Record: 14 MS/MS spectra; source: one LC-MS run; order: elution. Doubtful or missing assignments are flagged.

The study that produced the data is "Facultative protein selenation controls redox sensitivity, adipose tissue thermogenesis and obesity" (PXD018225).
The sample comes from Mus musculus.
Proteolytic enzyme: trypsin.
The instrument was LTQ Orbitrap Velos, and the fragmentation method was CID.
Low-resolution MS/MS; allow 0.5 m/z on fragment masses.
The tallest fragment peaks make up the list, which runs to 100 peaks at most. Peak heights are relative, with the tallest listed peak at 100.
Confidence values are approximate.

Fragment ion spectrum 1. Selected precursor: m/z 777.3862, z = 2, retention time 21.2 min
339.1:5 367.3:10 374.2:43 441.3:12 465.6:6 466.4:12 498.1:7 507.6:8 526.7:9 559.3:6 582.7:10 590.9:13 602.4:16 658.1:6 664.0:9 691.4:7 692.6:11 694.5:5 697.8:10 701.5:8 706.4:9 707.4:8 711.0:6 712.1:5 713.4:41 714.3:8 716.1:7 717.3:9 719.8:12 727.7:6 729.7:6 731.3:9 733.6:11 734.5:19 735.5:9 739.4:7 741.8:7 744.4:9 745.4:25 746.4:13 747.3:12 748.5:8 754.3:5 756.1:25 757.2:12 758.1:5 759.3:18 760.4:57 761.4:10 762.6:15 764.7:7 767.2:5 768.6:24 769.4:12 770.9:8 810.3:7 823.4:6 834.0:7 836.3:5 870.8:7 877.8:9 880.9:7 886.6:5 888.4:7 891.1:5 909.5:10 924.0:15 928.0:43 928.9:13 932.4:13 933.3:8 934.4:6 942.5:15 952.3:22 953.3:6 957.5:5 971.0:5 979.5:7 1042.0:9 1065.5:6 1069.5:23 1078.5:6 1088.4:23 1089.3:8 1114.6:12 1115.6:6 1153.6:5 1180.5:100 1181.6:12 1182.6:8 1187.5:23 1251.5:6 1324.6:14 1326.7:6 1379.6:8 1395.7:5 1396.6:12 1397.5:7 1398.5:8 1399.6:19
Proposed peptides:
* [TMT6plex]-HVC[Nethylmaleimide]EELDAQR	0.99
Organism: Mus musculus
Fragment annotation: 339.1 is a1, 367.3 is b1, 374.2 is y3, 466.4 is b2, 602.4 is y5, 694.5 is b3, 731.3 is y6, 768.6 is precursor-H2O++, 823.4 is b4, 952.3 is b5, 953.3 is b5 isotope, 1065.5 is b6, 1088.4 is y8, 1089.3 is y8 isotope, 1180.5 is b7, 1181.6 is b7 isotope, 1187.5 is y9, 1251.5 is b8, 1379.6 is b9

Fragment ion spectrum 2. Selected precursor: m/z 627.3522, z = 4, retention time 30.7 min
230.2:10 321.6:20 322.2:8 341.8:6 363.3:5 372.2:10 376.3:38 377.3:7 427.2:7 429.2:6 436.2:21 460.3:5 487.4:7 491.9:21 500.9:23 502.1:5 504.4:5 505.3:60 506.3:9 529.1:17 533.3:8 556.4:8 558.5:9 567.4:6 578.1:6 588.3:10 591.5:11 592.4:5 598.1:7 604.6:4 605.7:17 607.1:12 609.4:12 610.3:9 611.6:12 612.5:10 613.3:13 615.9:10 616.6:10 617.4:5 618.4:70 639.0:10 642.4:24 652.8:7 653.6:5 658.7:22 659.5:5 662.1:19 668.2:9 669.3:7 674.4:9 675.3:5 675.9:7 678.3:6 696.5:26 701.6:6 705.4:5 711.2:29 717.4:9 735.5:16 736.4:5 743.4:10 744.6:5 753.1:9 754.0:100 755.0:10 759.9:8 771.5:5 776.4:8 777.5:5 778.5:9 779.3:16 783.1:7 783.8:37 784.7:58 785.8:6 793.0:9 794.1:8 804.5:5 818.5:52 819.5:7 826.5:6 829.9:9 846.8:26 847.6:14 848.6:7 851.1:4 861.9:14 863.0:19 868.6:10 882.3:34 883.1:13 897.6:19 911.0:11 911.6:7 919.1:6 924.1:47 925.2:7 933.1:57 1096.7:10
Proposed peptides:
* [TMT6plex]-GTLSFIAK[TMT6plex]DDEGATHEK[TMT6plex]	0.99
Organism: Mus musculus
Fragment annotation: 372.2 is y4++, 376.3 is y1, 377.3 is y1 isotope, 487.4 is y2-H2O, 500.9 is y7++, 505.3 is y2, 506.3 is y2 isotope, 558.5 is y8++, 588.3 is b4, 615.9 is y9++, 639.0 is b8++, 642.4 is y3, 696.5 is b9++, 717.4 is b5-H2O, 743.4 is y4, 754.0 is b10++, 818.5 is b11++, 829.9 is y11++, 882.3 is b13++, 924.1 is b14-H2O++, 933.1 is b14++

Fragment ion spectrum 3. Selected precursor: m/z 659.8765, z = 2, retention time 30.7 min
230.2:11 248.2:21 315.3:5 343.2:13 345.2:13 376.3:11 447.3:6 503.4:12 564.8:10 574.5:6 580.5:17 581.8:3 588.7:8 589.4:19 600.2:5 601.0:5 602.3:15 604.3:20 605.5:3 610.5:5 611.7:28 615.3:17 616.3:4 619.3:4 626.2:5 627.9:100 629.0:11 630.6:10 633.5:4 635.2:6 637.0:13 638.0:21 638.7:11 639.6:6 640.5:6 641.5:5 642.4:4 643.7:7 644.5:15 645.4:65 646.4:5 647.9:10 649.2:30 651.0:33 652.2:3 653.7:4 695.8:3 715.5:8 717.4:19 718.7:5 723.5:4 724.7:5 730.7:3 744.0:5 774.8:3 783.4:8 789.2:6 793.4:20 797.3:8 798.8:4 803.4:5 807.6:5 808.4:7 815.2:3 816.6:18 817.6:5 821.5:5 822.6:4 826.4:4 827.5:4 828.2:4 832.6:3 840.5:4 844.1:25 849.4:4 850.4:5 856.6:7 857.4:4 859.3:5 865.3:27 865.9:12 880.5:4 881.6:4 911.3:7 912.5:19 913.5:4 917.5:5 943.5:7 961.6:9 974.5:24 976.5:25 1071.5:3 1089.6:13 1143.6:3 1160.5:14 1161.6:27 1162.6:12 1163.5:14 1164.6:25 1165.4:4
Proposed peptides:
* [TMT6plex]-DGTVLC[Nethylmaleimide]K[TMT6plex]	0.90
Fragment annotation: 345.2 is b1, 376.3 is y1, 503.4 is b3, 602.3 is b4, 604.3 is y2, 651.0 is precursor-H2O++, 715.5 is b5, 717.4 is y3, 917.5 is y5, 943.5 is b6, 974.5 is y6

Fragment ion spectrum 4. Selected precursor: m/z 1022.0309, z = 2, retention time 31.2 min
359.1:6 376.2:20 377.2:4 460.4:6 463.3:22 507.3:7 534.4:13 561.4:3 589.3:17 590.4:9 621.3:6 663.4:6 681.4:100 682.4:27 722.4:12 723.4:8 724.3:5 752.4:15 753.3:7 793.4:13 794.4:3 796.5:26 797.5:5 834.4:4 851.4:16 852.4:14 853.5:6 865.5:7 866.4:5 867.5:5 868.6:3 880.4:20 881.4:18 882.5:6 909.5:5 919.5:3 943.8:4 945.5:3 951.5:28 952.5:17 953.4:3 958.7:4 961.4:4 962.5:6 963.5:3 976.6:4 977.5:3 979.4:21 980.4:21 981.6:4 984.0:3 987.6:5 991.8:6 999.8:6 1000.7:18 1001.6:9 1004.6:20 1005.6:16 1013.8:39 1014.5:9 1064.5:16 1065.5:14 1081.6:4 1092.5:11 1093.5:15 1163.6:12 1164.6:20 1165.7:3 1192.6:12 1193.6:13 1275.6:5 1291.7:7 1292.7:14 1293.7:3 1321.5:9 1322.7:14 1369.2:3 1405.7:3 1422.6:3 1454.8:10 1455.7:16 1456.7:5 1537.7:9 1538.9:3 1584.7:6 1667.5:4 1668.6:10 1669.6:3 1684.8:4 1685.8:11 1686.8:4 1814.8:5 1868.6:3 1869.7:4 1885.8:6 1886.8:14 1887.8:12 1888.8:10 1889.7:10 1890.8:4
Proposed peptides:
* [TMT6plex]-ETEYQALQETNMK[TMT6plex]	0.99
Organism: Mus musculus
Fragment annotation: 376.2 is y1, 377.2 is y1 isotope, 507.3 is y2, 561.4 is a3, 589.3 is b3, 590.4 is b3 isotope, 621.3 is y3, 722.4 is y4, 752.4 is b4, 753.3 is b4 isotope, 851.4 is y5, 880.4 is b5, 951.5 is b6, 952.5 is b6 isotope, 961.4 is y6-H2O, 962.5 is y6-NH3, 963.5 is y6-NH3 isotope, 979.4 is y6, 1064.5 is b7, 1092.5 is y7, 1163.6 is y8, 1164.6 is a8, 1192.6 is b8, 1291.7 is y9, 1321.5 is b9, 1405.7 is b10-NH3, 1422.6 is b10, 1454.8 is y10, 1684.8 is y12

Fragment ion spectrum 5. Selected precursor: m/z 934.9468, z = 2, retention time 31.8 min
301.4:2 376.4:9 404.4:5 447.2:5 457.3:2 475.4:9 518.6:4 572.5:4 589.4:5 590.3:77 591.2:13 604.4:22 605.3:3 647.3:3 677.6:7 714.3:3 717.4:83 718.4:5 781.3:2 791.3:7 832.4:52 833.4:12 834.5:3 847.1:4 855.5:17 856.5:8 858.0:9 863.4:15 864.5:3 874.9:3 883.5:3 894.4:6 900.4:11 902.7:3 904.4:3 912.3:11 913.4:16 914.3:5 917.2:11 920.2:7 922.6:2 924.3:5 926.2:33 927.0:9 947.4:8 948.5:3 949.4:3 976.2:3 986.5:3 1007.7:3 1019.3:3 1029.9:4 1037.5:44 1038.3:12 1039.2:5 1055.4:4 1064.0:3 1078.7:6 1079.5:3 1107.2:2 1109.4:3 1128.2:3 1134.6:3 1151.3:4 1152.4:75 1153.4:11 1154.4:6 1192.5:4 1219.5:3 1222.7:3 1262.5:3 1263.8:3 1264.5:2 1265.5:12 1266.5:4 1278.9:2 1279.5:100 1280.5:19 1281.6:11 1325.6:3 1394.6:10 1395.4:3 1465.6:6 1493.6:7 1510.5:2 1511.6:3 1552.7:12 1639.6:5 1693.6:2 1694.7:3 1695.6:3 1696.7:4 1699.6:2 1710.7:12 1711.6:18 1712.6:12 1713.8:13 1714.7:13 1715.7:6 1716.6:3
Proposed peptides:
* [TMT6plex]-SSADSNMDDIC[Nethylmaleimide]K[TMT6plex]	0.99
Organism: Mus musculus
Fragment annotation: 376.4 is y1, 447.2 is a3, 457.3 is b3-H2O, 475.4 is b3, 590.3 is b4, 591.2 is b4 isotope, 604.4 is y2, 605.3 is y2 isotope, 717.4 is y3, 718.4 is y3 isotope, 791.3 is b6, 832.4 is y4, 833.4 is y4 isotope, 894.4 is a7, 904.4 is b7-H2O, 926.2 is precursor-H2O++, 947.4 is y5, 948.5 is y5 isotope, 1019.3 is b8-H2O, 1037.5 is b8, 1038.3 is b8 isotope, 1152.4 is b9, 1153.4 is b9 isotope, 1192.5 is y7, 1262.5 is y8-NH3, 1265.5 is b10, 1266.5 is b10 isotope, 1279.5 is y8, 1280.5 is y8 isotope, 1394.6 is y9, 1395.4 is y9 isotope, 1493.6 is b11, 1552.7 is y11

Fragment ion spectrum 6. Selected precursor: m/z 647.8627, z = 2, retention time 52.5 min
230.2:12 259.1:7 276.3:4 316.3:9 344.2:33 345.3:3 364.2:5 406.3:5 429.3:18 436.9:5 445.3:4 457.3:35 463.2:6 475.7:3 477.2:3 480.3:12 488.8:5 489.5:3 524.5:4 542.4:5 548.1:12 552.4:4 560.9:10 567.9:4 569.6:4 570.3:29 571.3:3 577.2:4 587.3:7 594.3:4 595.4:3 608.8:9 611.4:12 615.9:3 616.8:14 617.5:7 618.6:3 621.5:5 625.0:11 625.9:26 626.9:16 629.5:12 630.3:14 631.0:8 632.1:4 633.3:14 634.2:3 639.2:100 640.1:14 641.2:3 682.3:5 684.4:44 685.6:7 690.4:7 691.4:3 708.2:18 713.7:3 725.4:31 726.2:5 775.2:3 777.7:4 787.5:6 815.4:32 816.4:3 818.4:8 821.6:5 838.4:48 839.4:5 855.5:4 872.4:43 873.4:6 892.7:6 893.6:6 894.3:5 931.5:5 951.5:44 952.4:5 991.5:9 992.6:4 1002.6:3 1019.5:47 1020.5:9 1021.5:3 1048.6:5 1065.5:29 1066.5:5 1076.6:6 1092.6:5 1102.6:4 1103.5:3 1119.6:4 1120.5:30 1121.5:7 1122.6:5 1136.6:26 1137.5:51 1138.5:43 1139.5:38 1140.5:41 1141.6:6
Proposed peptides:
* [TMT6plex]-NLLNMGFTR	0.99
Fragment annotation: 259.1 is y2-NH3, 276.3 is y2, 316.3 is a1, 344.2 is b1, 429.3 is a2, 457.3 is b2, 463.2 is y4-NH3, 480.3 is y4, 542.4 is a3, 552.4 is b3-H2O, 570.3 is b3, 571.3 is b3 isotope, 594.3 is y5-NH3, 611.4 is y5, 639.2 is precursor-H2O++, 684.4 is b4, 685.6 is b4 isotope, 708.2 is y6-NH3, 725.4 is y6, 726.2 is y6 isotope, 787.5 is a5, 815.4 is b5, 816.4 is b5 isotope, 838.4 is y7, 839.4 is y7 isotope, 855.5 is b6-NH3, 872.4 is b6, 873.4 is b6 isotope, 951.5 is y8, 952.4 is y8 isotope, 991.5 is a7, 1002.6 is b7-NH3, 1019.5 is b7, 1020.5 is b7 isotope, 1092.6 is a8, 1102.6 is b8-H2O, 1120.5 is b8, 1121.5 is b8 isotope

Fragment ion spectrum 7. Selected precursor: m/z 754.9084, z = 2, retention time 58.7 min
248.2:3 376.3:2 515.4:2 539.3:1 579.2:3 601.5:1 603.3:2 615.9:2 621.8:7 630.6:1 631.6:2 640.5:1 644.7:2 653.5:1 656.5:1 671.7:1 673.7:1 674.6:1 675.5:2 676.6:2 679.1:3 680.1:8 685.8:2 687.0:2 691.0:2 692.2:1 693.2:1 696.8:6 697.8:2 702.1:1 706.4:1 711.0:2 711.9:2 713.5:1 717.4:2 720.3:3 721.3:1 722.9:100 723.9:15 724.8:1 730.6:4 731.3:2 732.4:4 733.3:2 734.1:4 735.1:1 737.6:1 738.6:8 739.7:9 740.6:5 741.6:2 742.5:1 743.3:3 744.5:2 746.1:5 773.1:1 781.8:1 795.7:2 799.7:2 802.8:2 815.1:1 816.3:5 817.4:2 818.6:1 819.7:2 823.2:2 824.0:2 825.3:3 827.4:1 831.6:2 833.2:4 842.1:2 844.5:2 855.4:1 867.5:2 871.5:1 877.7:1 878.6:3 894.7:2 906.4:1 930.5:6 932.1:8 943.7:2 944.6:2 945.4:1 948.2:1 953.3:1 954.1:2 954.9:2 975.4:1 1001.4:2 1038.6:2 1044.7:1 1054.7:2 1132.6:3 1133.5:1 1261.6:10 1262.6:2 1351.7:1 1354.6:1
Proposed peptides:
* [TMT6plex]-M[Oxidation]MAPFFYK[TMT6plex]	0.80
* [TMT6plex]-MM[Oxidation]APFFYK[TMT6plex]	0.05
Same sequence; the site is what is uncertain.
Organism: Mus musculus
Fragment annotation for the leading candidate: 376.3 is y1, 579.2 is b3, 746.1 is precursor-H2O++, 816.3 is y4-NH3, 817.4 is y4-NH3 isotope, 930.5 is y5, 1001.4 is y6, 1132.6 is y7

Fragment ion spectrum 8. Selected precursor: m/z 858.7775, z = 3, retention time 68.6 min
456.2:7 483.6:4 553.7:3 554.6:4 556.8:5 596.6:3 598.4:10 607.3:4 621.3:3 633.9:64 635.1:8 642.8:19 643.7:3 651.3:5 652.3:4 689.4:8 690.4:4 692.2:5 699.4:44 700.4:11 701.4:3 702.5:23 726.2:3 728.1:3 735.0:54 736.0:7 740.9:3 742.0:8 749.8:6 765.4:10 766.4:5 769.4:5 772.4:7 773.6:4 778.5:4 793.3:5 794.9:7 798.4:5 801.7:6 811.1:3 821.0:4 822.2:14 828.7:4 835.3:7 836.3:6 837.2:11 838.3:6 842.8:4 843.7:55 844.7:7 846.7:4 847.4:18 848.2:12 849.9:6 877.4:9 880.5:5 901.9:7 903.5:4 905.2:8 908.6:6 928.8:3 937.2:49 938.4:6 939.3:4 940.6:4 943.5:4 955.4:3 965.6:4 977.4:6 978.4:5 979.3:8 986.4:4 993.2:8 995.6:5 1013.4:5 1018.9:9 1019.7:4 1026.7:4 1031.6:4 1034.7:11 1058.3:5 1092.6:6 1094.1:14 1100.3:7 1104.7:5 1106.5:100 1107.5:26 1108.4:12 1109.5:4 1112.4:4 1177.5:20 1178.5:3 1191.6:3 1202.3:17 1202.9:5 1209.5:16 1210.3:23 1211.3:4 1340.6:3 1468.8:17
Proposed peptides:
* [TMT6plex]-GAPAQDPVFTALAPEDPPDPSPR	0.90
Organism: Mus musculus
Fragment annotation: 456.2 is y4, 633.9 is b11-H2O++, 642.8 is b11++, 699.4 is b12++, 735.0 is b13++, 765.4 is y7, 766.4 is y7 isotope, 769.4 is b6, 880.5 is y8, 903.5 is y17++, 965.6 is b8, 1106.5 is y10, 1107.5 is y10 isotope, 1177.5 is y11, 1178.5 is y11 isotope, 1468.8 is b13

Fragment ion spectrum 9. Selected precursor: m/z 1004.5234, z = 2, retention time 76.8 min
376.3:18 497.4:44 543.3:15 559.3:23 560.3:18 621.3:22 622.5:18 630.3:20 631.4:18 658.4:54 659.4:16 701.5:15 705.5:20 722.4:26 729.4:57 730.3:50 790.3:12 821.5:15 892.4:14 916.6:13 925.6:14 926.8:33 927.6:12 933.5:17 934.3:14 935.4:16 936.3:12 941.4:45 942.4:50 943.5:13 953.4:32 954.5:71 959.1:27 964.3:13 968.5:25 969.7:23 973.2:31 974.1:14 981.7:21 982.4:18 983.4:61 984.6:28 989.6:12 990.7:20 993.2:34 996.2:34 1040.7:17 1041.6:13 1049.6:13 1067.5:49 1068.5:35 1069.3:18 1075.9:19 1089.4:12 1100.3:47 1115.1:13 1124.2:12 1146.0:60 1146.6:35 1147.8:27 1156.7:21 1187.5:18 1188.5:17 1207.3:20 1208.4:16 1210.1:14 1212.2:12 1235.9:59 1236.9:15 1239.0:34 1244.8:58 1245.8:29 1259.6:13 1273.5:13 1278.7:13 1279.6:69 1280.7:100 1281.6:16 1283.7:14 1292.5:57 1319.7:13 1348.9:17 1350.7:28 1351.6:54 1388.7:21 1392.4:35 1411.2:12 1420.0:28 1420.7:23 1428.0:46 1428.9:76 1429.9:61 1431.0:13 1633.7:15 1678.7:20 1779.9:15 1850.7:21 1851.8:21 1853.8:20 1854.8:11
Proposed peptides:
* [TMT6plex]-TC[Nethylmaleimide]VAPDVFAENMK[TMT6plex]	0.90
Organism: Mus musculus
Fragment annotation: 376.3 is y1, 559.3 is b2, 621.3 is y3, 630.3 is a3, 658.4 is b3, 659.4 is b3 isotope, 729.4 is b4, 821.5 is y5, 941.4 is b6, 968.5 is y6, 1067.5 is y7, 1068.5 is y7 isotope, 1187.5 is b8, 1188.5 is b8 isotope, 1279.6 is y9, 1350.7 is y10

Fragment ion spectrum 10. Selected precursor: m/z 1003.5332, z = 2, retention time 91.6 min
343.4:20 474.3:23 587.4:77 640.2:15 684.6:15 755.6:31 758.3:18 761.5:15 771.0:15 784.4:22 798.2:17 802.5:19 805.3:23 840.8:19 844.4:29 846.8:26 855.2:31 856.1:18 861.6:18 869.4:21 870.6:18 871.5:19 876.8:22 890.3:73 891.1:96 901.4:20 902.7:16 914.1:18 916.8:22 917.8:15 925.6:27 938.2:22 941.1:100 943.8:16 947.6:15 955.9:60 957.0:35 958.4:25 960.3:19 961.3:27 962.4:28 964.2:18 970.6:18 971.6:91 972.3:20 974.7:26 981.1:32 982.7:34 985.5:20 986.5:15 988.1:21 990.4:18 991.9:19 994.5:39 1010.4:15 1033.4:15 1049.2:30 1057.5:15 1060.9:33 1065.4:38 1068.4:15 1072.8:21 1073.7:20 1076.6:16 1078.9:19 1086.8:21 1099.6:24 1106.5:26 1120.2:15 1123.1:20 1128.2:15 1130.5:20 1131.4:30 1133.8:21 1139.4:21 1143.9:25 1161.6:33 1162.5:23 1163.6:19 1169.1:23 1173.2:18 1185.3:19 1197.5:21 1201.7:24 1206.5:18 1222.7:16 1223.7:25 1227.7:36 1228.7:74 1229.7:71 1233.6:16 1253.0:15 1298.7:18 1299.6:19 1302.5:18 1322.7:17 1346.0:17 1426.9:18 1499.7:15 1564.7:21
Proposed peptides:
* [TMT6plex]-DTVC[Nethylmaleimide]AGATGAINMAK[TMT6plex]	0.90
Organism: Mus musculus
Fragment annotation: 805.3 is y5, 844.4 is b5, 901.4 is b6, 972.3 is b7, 994.5 is precursor-H2O++, 1130.5 is b9, 1201.7 is b10, 1233.6 is y11

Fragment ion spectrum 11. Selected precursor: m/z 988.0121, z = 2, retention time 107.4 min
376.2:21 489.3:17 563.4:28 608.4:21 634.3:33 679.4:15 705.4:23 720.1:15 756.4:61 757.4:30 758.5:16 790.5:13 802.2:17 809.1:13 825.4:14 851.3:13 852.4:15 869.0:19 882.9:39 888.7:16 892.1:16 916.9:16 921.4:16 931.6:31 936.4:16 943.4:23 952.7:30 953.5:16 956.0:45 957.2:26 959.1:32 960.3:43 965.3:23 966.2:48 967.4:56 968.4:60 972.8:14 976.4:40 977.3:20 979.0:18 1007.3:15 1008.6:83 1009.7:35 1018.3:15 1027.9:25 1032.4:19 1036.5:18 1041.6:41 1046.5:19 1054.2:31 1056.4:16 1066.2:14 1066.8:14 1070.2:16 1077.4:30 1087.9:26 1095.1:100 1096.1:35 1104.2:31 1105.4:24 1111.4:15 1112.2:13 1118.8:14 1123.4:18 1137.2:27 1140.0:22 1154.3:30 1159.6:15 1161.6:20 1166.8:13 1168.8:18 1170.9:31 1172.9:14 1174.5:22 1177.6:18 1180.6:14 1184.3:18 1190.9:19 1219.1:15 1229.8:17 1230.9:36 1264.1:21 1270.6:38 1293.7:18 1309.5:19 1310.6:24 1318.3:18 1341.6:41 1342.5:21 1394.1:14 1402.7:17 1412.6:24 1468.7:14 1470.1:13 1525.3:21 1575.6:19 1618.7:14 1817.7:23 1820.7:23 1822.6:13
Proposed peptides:
* [TMT6plex]-GLYAAFDC[Nethylmaleimide]TATMK[TMT6plex]	0.99
Fragment annotation: 376.2 is y1, 489.3 is y2-H2O, 563.4 is b3, 608.4 is y3, 634.3 is b4, 679.4 is y4, 705.4 is b5, 852.4 is b6, 967.4 is b7, 979.0 is precursor-H2O++, 1008.6 is y6, 1009.7 is y6 isotope, 1123.4 is y7, 1177.6 is b8-H2O, 1270.6 is y8, 1341.6 is y9, 1342.5 is y9 isotope, 1412.6 is y10, 1468.7 is b11

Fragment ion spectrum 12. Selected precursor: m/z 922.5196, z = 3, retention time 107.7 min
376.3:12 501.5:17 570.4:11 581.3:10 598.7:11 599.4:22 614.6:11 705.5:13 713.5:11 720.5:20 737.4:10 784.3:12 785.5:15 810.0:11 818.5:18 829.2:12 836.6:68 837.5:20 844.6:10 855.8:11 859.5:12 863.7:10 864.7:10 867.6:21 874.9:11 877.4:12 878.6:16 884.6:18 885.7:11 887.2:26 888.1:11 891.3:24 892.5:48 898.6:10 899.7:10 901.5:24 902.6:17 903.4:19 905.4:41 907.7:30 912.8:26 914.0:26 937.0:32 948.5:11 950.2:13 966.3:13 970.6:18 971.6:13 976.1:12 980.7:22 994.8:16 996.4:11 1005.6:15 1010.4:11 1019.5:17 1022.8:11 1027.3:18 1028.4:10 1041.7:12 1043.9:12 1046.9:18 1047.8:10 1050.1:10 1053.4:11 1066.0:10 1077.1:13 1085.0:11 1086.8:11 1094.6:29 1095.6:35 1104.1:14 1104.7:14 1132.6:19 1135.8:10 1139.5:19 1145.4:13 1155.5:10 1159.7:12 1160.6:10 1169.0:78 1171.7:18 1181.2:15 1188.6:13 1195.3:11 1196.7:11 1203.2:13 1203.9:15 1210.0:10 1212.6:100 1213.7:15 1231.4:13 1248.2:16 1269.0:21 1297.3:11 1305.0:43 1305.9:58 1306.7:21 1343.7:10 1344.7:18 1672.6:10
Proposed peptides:
* [TMT6plex]-LSPSGIWANTSPEAQLFPVLRPR	0.99
Organism: Mus musculus
Fragment annotation: 614.6 is b4, 737.4 is y6, 784.3 is b6, 785.5 is b13++, 884.6 is y7, 885.7 is y7 isotope, 898.6 is y16++, 970.6 is b7, 971.6 is b7 isotope, 1041.7 is b8, 1155.5 is b9, 1169.0 is y21++, 1196.7 is y10, 1212.6 is y22++, 1343.7 is b11

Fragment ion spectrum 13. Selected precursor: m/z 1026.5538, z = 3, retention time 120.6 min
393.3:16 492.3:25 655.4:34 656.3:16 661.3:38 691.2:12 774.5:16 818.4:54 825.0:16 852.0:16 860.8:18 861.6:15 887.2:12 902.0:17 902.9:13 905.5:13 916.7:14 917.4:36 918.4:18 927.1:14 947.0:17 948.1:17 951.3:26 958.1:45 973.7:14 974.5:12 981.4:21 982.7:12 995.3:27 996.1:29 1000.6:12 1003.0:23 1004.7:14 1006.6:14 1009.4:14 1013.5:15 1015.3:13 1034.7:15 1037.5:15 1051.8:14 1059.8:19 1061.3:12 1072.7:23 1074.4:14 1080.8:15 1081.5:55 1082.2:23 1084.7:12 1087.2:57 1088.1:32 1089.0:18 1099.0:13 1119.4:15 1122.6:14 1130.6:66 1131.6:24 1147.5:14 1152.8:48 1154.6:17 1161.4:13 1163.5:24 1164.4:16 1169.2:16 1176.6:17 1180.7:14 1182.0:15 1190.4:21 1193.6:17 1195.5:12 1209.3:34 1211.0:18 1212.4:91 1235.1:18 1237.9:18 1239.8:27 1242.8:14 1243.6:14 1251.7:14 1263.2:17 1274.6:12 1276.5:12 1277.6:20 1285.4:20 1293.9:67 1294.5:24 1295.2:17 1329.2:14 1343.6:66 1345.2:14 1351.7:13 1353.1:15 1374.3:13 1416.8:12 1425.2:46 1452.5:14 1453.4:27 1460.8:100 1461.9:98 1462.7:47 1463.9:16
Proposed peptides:
* [TMT6plex]-YVYYVNGPATSK[TMT6plex]LEEMLGC[Nethylmaleimide]K[TMT6plex]	0.99
Organism: Mus musculus
Fragment annotation: 492.3 is b2, 655.4 is b3, 656.3 is b3 isotope, 661.3 is y3, 774.5 is y4, 818.4 is b4, 860.8 is y10++, 905.5 is y5, 917.4 is b5, 918.4 is b5 isotope, 947.0 is y12++, 958.1 is b13++, 1013.5 is b6-H2O or b14-H2O++, 1081.5 is y15++, 1087.2 is b15++, 1130.6 is y16++, 1152.8 is b16++, 1163.5 is y7, 1164.4 is y7 isotope, 1209.3 is b17++, 1212.4 is y17++, 1237.9 is b18++, 1276.5 is y8, 1293.9 is y18++, 1343.6 is y19++, 1351.7 is b19++

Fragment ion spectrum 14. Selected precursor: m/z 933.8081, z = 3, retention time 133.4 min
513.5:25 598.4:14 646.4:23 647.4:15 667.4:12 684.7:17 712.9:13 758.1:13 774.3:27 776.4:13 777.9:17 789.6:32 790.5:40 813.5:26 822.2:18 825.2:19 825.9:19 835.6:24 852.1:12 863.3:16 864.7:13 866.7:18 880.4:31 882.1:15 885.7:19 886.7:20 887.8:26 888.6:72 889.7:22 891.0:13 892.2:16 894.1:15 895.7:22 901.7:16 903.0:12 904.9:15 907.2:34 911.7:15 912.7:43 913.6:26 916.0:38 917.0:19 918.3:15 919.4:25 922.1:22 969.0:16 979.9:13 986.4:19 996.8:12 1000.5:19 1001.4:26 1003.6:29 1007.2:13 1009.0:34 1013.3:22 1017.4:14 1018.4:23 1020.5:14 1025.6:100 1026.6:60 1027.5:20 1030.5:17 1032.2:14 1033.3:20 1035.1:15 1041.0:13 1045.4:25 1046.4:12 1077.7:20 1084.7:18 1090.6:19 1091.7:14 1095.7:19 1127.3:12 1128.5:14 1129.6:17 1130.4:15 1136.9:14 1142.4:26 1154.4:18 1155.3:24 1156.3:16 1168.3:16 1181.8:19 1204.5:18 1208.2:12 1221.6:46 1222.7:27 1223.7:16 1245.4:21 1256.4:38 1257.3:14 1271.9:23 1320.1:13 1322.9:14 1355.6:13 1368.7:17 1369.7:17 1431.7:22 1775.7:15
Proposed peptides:
* [TMT6plex]-ALAIGEQLPVFGEC[Nethylmaleimide]GWQEDINR	0.90
Organism: Mus musculus
Fragment annotation: 598.4 is b4, 646.4 is y5, 774.3 is y6, 777.9 is b13++, 789.6 is y12++, 887.8 is y14++, 892.2 is b14++, 912.7 is b7, 913.6 is b7 isotope, 1009.0 is y16++, 1017.4 is y8, 1025.6 is b8, 1026.6 is b8 isotope, 1077.7 is b17++, 1221.6 is b10, 1222.7 is b10 isotope, 1245.4 is y9, 1256.4 is b20++, 1368.7 is b11, 1369.7 is b11 isotope, 1431.7 is y11